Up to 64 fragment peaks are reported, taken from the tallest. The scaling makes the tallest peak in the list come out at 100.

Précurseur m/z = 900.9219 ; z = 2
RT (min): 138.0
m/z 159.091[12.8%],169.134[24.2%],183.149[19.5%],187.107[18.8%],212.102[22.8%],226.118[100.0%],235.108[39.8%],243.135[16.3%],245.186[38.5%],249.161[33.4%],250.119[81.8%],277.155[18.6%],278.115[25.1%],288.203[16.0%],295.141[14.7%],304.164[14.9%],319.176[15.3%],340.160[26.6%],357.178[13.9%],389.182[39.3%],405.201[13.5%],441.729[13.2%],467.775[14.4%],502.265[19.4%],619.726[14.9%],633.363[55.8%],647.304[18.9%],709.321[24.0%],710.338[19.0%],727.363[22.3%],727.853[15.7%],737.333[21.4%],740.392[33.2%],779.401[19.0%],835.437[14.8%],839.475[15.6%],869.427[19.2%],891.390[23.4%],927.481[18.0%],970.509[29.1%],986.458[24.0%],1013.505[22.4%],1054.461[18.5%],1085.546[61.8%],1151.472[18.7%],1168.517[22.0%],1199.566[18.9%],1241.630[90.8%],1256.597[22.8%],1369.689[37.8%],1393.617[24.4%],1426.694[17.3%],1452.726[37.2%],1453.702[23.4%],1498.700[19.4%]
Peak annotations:
mz,ion
159.091,immonium W
245.186,y2
250.119,a2
278.115,b2
389.182,int PQY
633.363,y5
737.333,b6
1054.461,b8
1151.472,b9-17
1168.517,b9
1393.617,b11
1426.694,y11
Leading candidate: NYPNTFWMNPQYLI (prob. 99%)
Formula: C86H117N19O22S
Cleavages seen: 7 of 13
Observed mass: 1799.829 Da

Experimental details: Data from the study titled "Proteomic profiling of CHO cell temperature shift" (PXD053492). The origin of the sample is Cricetulus griseus. The sample: strain: CHO-K1 (monoclonal antibody producing); material: cells; medium: SFM-II; treatment: temperature shift to 31 °C. Enzymatic digestion was performed using trypsin. The instrument in this experiment was Orbitrap Eclipse; ions were fragmented by HCD.